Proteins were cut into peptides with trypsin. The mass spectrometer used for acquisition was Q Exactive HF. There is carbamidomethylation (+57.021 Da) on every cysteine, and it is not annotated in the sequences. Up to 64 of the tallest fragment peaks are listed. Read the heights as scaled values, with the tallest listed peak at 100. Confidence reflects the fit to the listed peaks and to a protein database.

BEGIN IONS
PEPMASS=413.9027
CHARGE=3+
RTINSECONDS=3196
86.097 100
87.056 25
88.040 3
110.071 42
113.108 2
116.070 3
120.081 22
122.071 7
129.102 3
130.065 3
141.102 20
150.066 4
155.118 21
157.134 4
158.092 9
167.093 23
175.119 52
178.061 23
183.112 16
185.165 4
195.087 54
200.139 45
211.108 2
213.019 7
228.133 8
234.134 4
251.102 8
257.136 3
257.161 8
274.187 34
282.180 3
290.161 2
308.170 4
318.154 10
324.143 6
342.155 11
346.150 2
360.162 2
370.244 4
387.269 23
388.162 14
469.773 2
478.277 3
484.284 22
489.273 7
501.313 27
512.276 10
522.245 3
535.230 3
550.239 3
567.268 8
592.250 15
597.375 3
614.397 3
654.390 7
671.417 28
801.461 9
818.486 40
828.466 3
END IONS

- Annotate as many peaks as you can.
  imm. L/I (86.097); a1 (87.056); imm. H (110.071); imm. F (120.081); y1-NH3 (158.092); GH-CO internal (167.093); y1 (175.119); GH internal (195.087); a2 (200.139); b2-NH3 (211.108); b2 (228.133); a3 (257.161); y2 (274.187); IGH internal (308.170); GHF internal (342.155); y3-NH3 (370.244); y3 (387.269); y8++ (478.277); y4-NH3 (484.284); y4 (501.313); y5-NH3 (597.375); y5 (614.397); y6-NH3 (654.390); y6 (671.417); y7-NH3 (801.461); y7 (818.486)

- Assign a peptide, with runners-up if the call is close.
  NIGHFGLNLVR
Est. probability: 0.99

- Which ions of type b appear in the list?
  b2.

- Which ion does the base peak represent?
  What appears at m/z 86.097 is imm. L/I, namely the immonium ion of leucine or isoleucine.